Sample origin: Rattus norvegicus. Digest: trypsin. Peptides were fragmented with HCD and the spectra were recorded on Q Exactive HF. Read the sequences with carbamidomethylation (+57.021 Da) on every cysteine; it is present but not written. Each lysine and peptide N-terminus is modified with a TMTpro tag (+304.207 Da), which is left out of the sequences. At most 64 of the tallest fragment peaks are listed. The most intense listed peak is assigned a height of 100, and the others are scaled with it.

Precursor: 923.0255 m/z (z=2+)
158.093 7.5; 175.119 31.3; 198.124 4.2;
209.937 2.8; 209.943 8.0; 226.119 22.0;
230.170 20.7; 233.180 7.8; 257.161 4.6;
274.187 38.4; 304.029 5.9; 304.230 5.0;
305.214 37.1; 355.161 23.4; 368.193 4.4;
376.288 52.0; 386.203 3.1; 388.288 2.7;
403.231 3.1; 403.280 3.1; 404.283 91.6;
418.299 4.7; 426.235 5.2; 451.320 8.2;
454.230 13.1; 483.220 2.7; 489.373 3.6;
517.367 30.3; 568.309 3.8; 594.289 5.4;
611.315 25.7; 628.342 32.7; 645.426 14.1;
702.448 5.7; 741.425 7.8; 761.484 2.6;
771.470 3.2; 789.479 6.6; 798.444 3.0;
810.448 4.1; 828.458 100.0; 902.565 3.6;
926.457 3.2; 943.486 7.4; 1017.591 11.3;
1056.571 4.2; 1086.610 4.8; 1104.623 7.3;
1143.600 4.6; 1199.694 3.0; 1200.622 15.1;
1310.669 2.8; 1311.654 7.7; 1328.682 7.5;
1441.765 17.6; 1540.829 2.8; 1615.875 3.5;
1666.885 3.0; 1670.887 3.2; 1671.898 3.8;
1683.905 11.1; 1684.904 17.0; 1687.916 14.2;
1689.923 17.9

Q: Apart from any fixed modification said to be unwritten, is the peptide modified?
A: No, none.

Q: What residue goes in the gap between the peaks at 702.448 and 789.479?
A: The distance between the peaks is 87.031, which fits the residue mass of serine (S), 87.032.

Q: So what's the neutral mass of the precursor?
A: The value is 1844.036 Da, the product of (m/z − 1.00728) and 2.

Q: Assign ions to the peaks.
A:
y(1)	175.119
y(2)	274.187
y(3)	403.231
y(5)	628.342
y(6)	741.425
y(7)	828.458
y(8)	943.486
y(9)	1056.571
y(10)	1143.600
y(11)	1200.622
y(12)	1328.682
y(13)	1441.765
b(1)	404.283
b(2)	517.367
b(3)	645.426
b(4)	702.448
b(5)	789.479
b(6)	902.565
b(7)	1017.591
b(8)	1104.623
y(1)-NH3	158.093
y(2)-NH3	257.161
y(3)-NH3	386.203
y(5)-NH3	611.315
y(7)-H2O	810.448
y(8)-NH3	926.457
y(12)-H2O	1310.669
y(12)-NH3	1311.654
b(5)-H2O	771.470
b(8)-H2O	1086.610
b(9)-H2O	1199.694
a(1)	376.288
a(2)	489.373
a(5)	761.484
internal-PQ-CO	198.124
internal-PQ	226.119
internal-PQE	355.161
internal-SLPQ	426.235
internal-PQEV	454.230
tag ion	305.214

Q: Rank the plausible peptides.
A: VIQGSLDSLPQEVR [confident]

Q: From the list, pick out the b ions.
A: b1, b2, b3, b4, b5, b6, b7 and b8.

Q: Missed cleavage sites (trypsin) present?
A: No missed sites.

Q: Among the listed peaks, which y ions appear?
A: y1, y2, y3, y5, y6, y7, y8, y9, y10, y11, y12 and y13.

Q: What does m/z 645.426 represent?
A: Ion b(3) is the peak at m/z 645.426: the first 3 residues (VIQ), charge 1+.